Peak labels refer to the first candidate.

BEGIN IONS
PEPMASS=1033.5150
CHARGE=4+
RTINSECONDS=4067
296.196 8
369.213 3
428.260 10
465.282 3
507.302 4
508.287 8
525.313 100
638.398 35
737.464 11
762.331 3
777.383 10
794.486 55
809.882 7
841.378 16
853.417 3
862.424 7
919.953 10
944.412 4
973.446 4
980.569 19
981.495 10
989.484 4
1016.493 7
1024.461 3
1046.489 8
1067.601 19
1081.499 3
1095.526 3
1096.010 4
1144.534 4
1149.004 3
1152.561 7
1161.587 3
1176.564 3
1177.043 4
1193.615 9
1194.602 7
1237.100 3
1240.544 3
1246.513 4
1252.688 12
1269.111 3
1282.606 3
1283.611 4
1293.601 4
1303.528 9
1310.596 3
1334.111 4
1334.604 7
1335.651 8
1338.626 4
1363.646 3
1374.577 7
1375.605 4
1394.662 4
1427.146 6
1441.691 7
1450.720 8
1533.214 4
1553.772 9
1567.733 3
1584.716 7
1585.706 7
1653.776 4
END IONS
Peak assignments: nothing assigned
Peptide matches: no confident match
Precursor neutral mass: 4130.031 Da

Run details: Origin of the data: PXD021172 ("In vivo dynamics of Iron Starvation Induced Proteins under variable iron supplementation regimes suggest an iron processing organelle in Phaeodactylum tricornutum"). Taxonomy: Phaeodactylum tricornutum. The sample: material: cells. The peptides come from proteins digested with trypsin. Instrument of acquisition: Q Exactive Plus.